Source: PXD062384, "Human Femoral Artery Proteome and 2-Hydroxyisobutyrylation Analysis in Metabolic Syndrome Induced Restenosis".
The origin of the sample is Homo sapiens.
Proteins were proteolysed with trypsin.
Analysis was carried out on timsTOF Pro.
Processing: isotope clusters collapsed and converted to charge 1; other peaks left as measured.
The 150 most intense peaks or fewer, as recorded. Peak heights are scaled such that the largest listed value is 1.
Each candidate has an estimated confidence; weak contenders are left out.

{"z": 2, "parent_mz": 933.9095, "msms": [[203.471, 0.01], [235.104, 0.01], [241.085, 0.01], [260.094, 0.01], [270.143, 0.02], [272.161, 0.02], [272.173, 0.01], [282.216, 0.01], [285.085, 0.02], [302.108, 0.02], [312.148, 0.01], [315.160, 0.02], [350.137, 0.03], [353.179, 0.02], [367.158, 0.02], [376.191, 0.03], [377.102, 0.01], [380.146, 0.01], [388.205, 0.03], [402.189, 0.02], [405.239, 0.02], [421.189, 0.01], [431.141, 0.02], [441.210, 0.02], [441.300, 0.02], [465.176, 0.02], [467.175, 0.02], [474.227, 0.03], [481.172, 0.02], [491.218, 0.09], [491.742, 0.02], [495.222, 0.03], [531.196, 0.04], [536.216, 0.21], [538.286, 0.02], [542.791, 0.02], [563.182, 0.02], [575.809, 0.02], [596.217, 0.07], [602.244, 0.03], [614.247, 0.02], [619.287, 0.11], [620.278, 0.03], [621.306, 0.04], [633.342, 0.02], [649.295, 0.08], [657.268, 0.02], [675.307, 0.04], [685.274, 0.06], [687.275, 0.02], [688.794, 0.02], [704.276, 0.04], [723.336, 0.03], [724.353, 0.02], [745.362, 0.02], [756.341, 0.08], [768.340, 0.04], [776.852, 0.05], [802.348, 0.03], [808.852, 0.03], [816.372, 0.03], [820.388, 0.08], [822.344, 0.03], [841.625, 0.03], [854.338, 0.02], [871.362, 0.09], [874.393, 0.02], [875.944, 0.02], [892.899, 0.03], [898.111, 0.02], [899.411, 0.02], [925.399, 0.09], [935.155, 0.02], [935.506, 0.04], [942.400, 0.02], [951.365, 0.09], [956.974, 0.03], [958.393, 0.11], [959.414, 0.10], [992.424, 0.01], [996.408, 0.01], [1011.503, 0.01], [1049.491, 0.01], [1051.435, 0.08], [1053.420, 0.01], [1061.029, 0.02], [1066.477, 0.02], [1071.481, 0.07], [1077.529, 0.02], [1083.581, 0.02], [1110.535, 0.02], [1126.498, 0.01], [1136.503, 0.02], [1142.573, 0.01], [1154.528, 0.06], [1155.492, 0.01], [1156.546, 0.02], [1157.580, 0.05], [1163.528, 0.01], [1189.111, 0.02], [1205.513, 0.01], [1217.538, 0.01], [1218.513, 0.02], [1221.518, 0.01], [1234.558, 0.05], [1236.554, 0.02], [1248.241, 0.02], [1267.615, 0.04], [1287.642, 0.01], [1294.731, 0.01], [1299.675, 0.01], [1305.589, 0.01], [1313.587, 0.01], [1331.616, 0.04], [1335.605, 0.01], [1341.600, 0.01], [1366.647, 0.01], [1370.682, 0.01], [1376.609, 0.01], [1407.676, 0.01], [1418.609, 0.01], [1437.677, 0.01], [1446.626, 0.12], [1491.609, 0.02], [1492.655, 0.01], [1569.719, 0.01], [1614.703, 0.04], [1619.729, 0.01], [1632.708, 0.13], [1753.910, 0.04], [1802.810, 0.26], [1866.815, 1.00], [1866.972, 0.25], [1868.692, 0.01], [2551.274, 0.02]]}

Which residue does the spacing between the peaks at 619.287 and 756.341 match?
The distance between the peaks is 137.054, which fits the residue mass of histidine (H), 137.059.

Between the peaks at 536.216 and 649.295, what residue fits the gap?
The distance between the peaks is 113.079, which fits the residue mass of leucine or isoleucine (L/I), 113.084.

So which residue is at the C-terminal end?
Arginine (R).

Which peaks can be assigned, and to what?
235.104 b(2)+; 376.191 y(3)+; 421.189 b(3)+; 465.176 internal-YWD; 491.218 y(4)+; 536.216 b(4)+; 602.244 y(5)-NH3+; 619.287 y(5)+; 649.295 b(5)+; 688.794 b(11)++; 756.341 y(6)+; 854.338 y(7)-NH3+; 871.362 y(7)+; 925.399 precursor-NH3++; 958.393 y(8)+; 1071.481 y(9)+; 1218.513 y(10)+; 1313.587 y(11)-H2O+; 1331.616 y(11)+; 1376.609 b(11)+; 1446.626 y(12)+; 1491.609 b(12)+; 1614.703 y(13)-H2O+; 1632.708 y(13)+

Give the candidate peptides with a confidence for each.
1. AYWDIM(ox)ISN(deam)HQN(deam)SNR (prob. 0.95)